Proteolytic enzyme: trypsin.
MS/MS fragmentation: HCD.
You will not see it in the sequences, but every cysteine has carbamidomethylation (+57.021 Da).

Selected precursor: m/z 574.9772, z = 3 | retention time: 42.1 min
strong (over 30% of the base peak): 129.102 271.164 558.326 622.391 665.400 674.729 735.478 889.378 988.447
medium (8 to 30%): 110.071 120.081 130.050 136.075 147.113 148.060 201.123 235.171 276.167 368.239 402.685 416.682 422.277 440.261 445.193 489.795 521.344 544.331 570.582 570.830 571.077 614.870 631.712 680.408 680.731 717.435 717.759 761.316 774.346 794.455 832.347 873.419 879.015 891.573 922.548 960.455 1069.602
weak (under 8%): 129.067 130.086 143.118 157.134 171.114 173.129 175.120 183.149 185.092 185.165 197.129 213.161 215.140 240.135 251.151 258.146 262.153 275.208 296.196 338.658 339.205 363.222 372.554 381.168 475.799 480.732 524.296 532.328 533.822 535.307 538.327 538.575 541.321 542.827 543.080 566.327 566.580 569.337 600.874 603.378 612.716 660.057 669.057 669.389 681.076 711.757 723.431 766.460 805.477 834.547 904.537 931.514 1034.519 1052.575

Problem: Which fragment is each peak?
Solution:
mz,ion
147.113,y1 +K
275.208,y2 +K
422.277,y3 +F
521.344,y4 +V
622.391,y5 +T
735.478,y6 +I
368.239,y6 2+
834.547,y7 +V
891.573,y8 +G
761.316,b7
381.168,b7 2+
832.347,b8 +A
416.682,b8 2+
889.378,b9 +G
445.193,b9 2+
988.447,b10 +V
129.102,y1-H2O
130.086,y1-NH3
185.092,a2
960.455,a10
120.081,imm. F
136.075,imm. Y

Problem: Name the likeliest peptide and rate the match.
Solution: DPDRGYGAGVITVFKK
Estimated confidence: 99%

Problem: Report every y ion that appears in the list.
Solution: y1, y2, y3, y4, y5, y6, y7 and y8.

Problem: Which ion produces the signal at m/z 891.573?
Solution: The identity of the m/z 891.573 peak is y8: the last 8 residues (GVITVFKK), charge 1+.

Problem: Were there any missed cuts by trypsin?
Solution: The number of missed sites is 2: after R4 and K15.